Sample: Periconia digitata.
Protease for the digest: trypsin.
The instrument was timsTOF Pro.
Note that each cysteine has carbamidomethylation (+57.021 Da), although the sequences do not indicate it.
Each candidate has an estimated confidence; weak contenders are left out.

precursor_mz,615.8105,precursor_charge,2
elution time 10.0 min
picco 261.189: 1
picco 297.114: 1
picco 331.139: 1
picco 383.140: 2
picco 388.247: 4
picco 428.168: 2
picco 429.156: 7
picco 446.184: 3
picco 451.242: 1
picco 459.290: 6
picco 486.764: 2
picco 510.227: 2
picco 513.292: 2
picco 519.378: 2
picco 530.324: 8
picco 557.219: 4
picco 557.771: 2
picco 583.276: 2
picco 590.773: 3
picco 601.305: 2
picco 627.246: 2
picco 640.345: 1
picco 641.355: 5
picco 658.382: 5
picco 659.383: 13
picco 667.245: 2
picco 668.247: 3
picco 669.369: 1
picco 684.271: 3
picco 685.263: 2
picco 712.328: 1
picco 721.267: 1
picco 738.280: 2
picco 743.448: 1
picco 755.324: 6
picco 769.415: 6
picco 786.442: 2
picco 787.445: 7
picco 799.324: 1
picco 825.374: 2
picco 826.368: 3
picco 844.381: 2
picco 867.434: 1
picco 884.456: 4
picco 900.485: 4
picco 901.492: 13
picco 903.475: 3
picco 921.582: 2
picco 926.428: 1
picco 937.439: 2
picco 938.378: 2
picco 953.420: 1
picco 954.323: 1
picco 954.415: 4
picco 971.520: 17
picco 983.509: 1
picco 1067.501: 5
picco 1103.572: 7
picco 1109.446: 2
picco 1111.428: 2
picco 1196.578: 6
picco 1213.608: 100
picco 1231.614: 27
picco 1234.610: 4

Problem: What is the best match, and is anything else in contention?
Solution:
  QMANQQAAQLK (0.99)

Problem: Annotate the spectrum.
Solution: 331.139 -> b3, 459.290 -> y4, 530.324 -> y5, 641.355 -> y6-NH3, 658.382 -> y6, 684.271 -> b6-NH3, 769.415 -> y7-NH3, 786.442 -> y7, 900.485 -> y8, 953.420 -> b9-H2O, 971.520 -> y9

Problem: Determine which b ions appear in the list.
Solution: b3.